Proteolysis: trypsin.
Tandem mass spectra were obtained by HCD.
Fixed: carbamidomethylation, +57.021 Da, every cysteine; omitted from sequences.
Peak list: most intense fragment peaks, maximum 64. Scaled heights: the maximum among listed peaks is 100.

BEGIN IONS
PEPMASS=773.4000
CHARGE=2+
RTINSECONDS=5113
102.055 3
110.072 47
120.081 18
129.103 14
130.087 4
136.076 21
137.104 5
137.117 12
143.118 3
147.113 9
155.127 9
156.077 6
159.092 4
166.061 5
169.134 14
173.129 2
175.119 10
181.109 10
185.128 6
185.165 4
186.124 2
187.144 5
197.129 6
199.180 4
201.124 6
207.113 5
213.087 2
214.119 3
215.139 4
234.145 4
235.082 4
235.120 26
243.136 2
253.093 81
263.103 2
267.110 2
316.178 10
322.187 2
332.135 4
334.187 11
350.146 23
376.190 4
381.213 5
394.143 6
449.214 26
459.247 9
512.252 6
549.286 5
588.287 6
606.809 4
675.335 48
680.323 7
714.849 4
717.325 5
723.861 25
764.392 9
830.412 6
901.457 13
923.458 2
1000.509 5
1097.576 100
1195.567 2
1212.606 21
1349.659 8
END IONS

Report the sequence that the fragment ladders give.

For the precursor at m/z 773.4000 in charge state 2+, the neutral mass is 1544.785 Da.

y ions, from the C-terminus, starting at water plus a proton (19.018):
y1 175.119: +156.101 = R
y2 322.187: +147.068 = F
y3 459.247: +137.060 = H
y4 588.287: +129.040 = E
y5 717.325: +129.038 = E
y6 830.412: +113.087 = L/I
y7 901.457: +71.045 = A
y8 1000.509: +99.052 = V
y9 1097.576: +97.067 = P
y10 1212.606: +115.030 = D
y11 1349.659: +137.053 = H
MH+ exceeds the last y ion by 196.13, corresponding to a gap that fits P + V (order open)

b ions: N-terminus first, starting mass one proton (1.007):
b2 197.129: +196.122 = a gap that fits P + V (order open)
b3 334.187: +137.058 = H
b4 449.214: +115.027 = D

Result: {196.122}HDPVALEEHFR, incomplete where a mass is shown. Each L may be isoleucine.

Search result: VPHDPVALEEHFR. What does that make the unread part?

VP accounts for the 196.122 gap (calc. 196.121).
The whole peptide comes to 1544.774 Da, against 1544.785 measured.

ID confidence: 0.99
Labelled peaks:
175.12 y1
322.19 y2
459.25 y3
588.29 y4
717.33 y5
830.41 y6
901.46 y7
1000.51 y8
1097.58 y9
549.29 y9(2+)
1212.61 y10
606.81 y10(2+)
1349.66 y11
675.34 y11(2+)
723.86 y12(2+)
197.13 b2
334.19 b3
449.21 b4
1195.57 y10-NH3
714.85 y12-H2O(2+)
316.18 b3-H2O
169.13 a2
764.39 precursor-H2O(2+)
185.13 internal-AL
213.09 internal-DP
215.14 internal-LE-CO
235.12 internal-PH
243.14 internal-LE
253.09 internal-HD
267.11 internal-EH
350.15 internal-PHD
102.06 imm E
110.07 imm H
120.08 imm F